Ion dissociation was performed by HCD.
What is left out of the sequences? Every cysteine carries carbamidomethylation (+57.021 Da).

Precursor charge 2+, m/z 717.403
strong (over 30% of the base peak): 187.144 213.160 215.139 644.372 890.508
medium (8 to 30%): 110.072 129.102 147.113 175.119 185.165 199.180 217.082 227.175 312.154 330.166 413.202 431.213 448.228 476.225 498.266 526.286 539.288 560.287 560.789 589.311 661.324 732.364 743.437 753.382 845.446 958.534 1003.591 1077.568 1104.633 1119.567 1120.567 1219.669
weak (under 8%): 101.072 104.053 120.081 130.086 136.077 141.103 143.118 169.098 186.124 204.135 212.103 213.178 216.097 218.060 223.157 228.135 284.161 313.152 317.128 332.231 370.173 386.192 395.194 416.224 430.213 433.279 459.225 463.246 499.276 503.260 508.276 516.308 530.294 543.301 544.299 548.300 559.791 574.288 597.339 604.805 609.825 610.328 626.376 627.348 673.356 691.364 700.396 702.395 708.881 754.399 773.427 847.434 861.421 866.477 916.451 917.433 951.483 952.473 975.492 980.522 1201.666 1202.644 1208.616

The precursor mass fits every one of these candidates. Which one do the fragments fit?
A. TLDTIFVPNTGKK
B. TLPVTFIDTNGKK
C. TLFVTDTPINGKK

A
The matched b and y ions number 14 for A, 5 for B and 5 for C.

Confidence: 0.98
Fragment matches: Imm-F = 120.081 | y1-18 = 129.102 | y1-17 = 130.086 | y1 = 147.113 | internal-GK = 186.124 | a2 = 187.144 | internal-PN = 212.103 | b2 = 215.139 | internal-NT = 216.097 | internal-DT = 217.082 | b3-18 = 312.154 | internal-PNT = 313.152 | b3 = 330.166 | y3 = 332.231 | internal-PNTG = 370.173 | b4-18 = 413.202 | b4 = 431.213 | y4 = 433.279 | internal-PNTGK = 498.266 | b5-18 = 526.286 | y5-17 = 530.294 | b5 = 544.299 | y6-17 = 627.348 | y6 = 644.372 | b6-18 = 673.356 | b6 = 691.364 | parent-17^2 = 708.881 | y7 = 743.437 | y8 = 890.508 | y9 = 1003.591 | y10 = 1104.633 | y11-18 = 1201.666 | y11-17 = 1202.644 | y11 = 1219.669